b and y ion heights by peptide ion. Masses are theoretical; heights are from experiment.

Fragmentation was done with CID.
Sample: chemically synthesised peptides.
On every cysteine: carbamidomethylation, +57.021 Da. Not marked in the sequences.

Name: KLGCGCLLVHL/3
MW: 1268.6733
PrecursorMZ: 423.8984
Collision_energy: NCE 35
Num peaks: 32
132.102 1 y1+
135.084 1 y2++
150.108 1 b3++
230.123 1 b4++
241.160 17 y4++
242.186 8 b2+
258.634 1 b5++
269.161 11 y2+
297.702 18 y5++
299.208 1 b3+
338.649 44 b6++
368.229 71 y3+
377.718 5 y6++
395.191 52 b7++
406.228 17 y7++
451.733 15 b8++
459.238 5 b4+
481.313 100 y4+
486.244 3 y8++
501.267 3 b9++
514.754 12 y9++
516.260 4 b5+
569.797 12 b10++
571.296 4 y10++
594.397 50 y5+
676.291 13 b6+
754.428 1 y6+
789.375 10 b7+
811.449 1 y7+
902.459 1 b8+
971.480 1 y8+
1001.527 1 b9+

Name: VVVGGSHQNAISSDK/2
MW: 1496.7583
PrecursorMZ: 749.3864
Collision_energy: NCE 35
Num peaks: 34
262.140 1 y2+
298.213 1 b3+
349.172 4 y3+
355.234 1 b4+
367.688 1 y7++
412.255 1 b5+
436.204 19 y4+
475.246 1 b10++
499.287 1 b6+
500.246 4 y9++
543.762 1 y10++
549.288 7 y5+
572.273 5 y11++
575.304 1 b12++
600.784 35 y12++
620.325 5 y6+
636.346 6 b7+
650.318 100 y13++
676.334 1 b14++
699.852 10 y14++
734.368 11 y7+
764.405 6 b8+
862.427 12 y8+
878.448 4 b9+
949.485 9 b10+
999.485 15 y9+
1062.569 28 b11+
1086.517 7 y10+
1143.539 9 y11+
1149.601 5 b12+
1200.560 22 y12+
1236.633 2 b13+
1299.629 12 y13+
1351.660 7 b14+

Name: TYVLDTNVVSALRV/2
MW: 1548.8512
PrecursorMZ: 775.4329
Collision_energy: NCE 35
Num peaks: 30
265.118 11 b2+
274.187 18 y2+
364.187 16 b3+
372.242 1 y7++
387.271 8 y3+
429.264 2 y8++
458.309 14 y4+
477.271 6 b4+
537.301 1 y10++
545.341 58 y5+
592.298 6 b5+
643.377 12 y12++
644.409 39 y6+
693.345 6 b6+
716.893 100 b13++
724.909 2 y13++
743.477 10 y7+
807.388 3 b7+
857.520 12 y8+
906.457 18 b8+
958.568 18 y9+
1005.525 29 b9+
1073.595 34 y10+
1092.557 9 b10+
1163.594 5 b11+
1186.679 27 y11+
1276.678 23 b12+
1285.747 10 y12+
1432.779 1 b13+
1448.811 1 y13+

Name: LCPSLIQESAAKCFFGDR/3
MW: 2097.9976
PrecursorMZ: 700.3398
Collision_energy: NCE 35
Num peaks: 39
274.122 13 b2+
290.146 1 y2+
321.156 1 y5++
347.167 1 y3+
371.175 1 b3+
401.171 1 y6++
458.207 1 b4+
465.219 1 y7++
494.236 1 y4+
500.737 1 y8++
536.256 1 y9++
571.291 1 b5+
579.772 1 y10++
641.304 1 y5+
644.293 1 y11++
649.842 1 b12++
684.375 1 b6+
708.322 1 y12++
764.864 3 y13++
801.335 1 y6+
803.392 1 b14++
812.433 1 b7+
821.406 1 y14++
864.922 2 y15++
876.926 1 b15++
905.437 1 b16++
913.449 100 y16++
941.476 1 b8+
962.950 1 b17++
993.464 1 y17++
1000.467 1 y8+
1028.508 1 b9+
1071.504 1 y9+
1099.545 1 b10+
1158.536 1 y10+
1170.582 1 b11+
1287.579 1 y11+
1298.677 1 b12+
1528.721 1 y13+

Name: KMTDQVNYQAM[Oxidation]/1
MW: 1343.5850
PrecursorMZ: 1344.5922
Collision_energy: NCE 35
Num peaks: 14
476.217 16 b4+
528.212 11 y4+
604.276 17 b5+
642.255 17 y5+
703.344 84 b6+
741.324 9 y6+
817.387 52 b7+
869.382 39 y7+
980.451 100 b8+
984.409 6 y8+
1085.457 6 y9+
1108.509 89 b9+
1179.546 92 b10+
1216.497 6 y10+

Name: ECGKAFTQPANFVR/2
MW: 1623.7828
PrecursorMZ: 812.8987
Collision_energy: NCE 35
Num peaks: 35
274.187 2 y2+
290.081 3 b2+
347.102 3 b3+
397.679 1 b7++
416.227 2 y7++
421.256 4 y3+
475.197 4 b4+
510.234 11 b9++
535.299 6 y4+
540.285 2 y9++
546.234 11 b5+
575.804 2 y10++
602.774 1 b11++
606.336 3 y5+
639.851 13 y11++
668.362 15 y12++
676.309 4 b12++
693.302 10 b6+
703.389 100 y6+
725.843 4 b13++
748.377 46 y13++
794.350 54 b7+
831.447 26 y7+
922.409 17 b8+
932.495 39 y8+
1019.461 1 b9+
1079.563 53 y9+
1090.499 1 b10+
1150.600 59 y10+
1204.542 2 b11+
1278.695 1 y11+
1335.717 4 y12+
1351.610 1 b12+
1450.678 6 b13+
1495.747 1 y13+

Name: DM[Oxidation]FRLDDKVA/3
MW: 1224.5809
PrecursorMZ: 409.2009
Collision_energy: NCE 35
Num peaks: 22
159.113 1 y3++
189.123 2 y2+
263.070 15 b2+
274.140 2 y5++
283.623 6 b4++
317.218 2 y3+
330.682 3 y6++
340.165 3 b5++
397.679 52 b6++
432.245 7 y4+
455.192 1 b7++
482.267 100 y8++
519.240 3 b8++
547.272 7 y5+
555.784 2 y9++
566.239 3 b4+
568.774 10 b9++
660.356 3 y6+
679.323 1 b5+
794.350 1 b6+
909.377 1 b7+
1037.472 1 b8+

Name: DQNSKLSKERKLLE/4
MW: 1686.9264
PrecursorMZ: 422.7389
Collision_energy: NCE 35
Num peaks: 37
148.060 3 y1+
244.093 5 b2+
261.145 1 y2+
287.135 1 b5++
301.163 1 b8+++
329.716 3 y5++
334.870 2 y8+++
344.177 1 b9+++
358.136 1 b3+
372.564 7 y9+++
374.229 1 y3+
387.193 2 b7++
394.237 16 y6++
396.211 2 b10+++
444.273 9 y11+++
445.168 1 b4+
451.241 1 b8++
458.285 2 y7++
476.604 21 b12+++
482.288 100 y12+++
501.801 13 y8++
502.324 13 y4+
514.298 13 b13+++
515.762 2 b9++
524.974 7 y13+++
558.343 14 y9++
573.263 1 b5+
593.812 1 b10++
622.390 1 y10++
657.860 1 b11++
658.425 1 y5+
665.906 1 y11++
686.347 1 b6+
714.402 1 b12++
722.928 1 y12++
787.467 1 y6+
901.474 1 b8+

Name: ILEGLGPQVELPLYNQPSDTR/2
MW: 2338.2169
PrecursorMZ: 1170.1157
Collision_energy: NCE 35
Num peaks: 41
356.218 1 b3+
391.194 2 y3+
413.239 2 b4+
478.226 2 y4+
526.324 3 b5+
575.278 24 y5+
583.345 3 b6+
652.336 1 y11++
680.398 1 b7+
703.337 10 y6+
766.391 1 y13++
808.456 5 b8+
817.380 19 y7+
830.420 3 y14++
878.947 12 y15++
907.458 16 y16++
907.525 16 b9+
964.000 6 y17++
980.443 19 y8+
992.510 16 y18++
1036.567 21 b10+
1057.032 11 y19++
1093.527 4 y9+
1113.574 8 y20++
1149.651 43 b11+
1190.580 100 y10+
1246.704 2 b12+
1303.664 36 y11+
1359.788 9 b13+
1432.707 37 y12+
1522.852 11 b14+
1531.775 12 y13+
1636.895 8 b15+
1659.834 1 y14+
1756.886 20 y15+
1764.953 19 b16+
1813.908 17 y16+
1862.006 1 b17+
1926.992 1 y17+
1949.038 1 b18+
1984.013 1 y18+

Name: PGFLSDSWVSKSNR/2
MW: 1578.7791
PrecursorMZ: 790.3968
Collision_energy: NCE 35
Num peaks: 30
289.162 3 y2+
302.150 28 b3+
376.194 20 y3+
415.234 12 b4+
482.254 4 y8++
502.266 10 b5+
504.289 16 y4+
583.283 6 y10++
591.321 75 y5+
617.293 49 b6+
639.826 10 y11++
646.320 2 b12++
690.389 42 y6+
703.341 2 b13++
704.325 12 b7+
713.360 37 y12++
741.870 18 y13++
876.469 31 y7+
890.404 8 b8+
963.501 100 y8+
989.473 16 b9+
1076.505 5 b10+
1078.528 42 y9+
1165.560 76 y10+
1204.600 12 b11+
1278.644 16 y11+
1291.632 3 b12+
1405.675 4 b13+
1425.712 2 y12+
1482.734 2 y13+

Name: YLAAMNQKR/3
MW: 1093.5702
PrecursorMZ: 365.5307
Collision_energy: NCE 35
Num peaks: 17
152.111 1 y2++
175.119 1 y1+
216.140 1 y3++
273.161 1 y4++
277.155 13 b2+
303.214 2 y2+
338.682 1 y5++
348.192 3 b3+
374.200 3 y6++
409.719 100 y7++
419.229 1 b4+
466.261 10 y8++
545.315 1 y4+
550.269 1 b5+
664.312 1 b6+
676.356 1 y5+
792.371 1 b7+

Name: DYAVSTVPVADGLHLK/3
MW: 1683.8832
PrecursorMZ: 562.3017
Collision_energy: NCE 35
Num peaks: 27
199.132 1 y3++
260.197 1 y2+
279.098 19 b2+
284.184 1 y5++
350.135 18 b3+
377.216 1 y7++
397.256 1 y3+
426.751 1 y8++
449.203 16 b4+
475.277 5 y9++
510.340 3 y4+
524.811 5 y10++
536.235 8 b5+
567.361 1 y5+
618.851 74 y12++
637.283 1 b6+
668.385 48 y13++
682.388 1 y6+
703.904 100 y14++
713.354 3 b14++
753.425 2 y7+
769.896 2 b15++
833.404 1 b8+
852.494 1 y8+
932.472 1 b9+
949.547 3 y9+
1175.558 1 b12+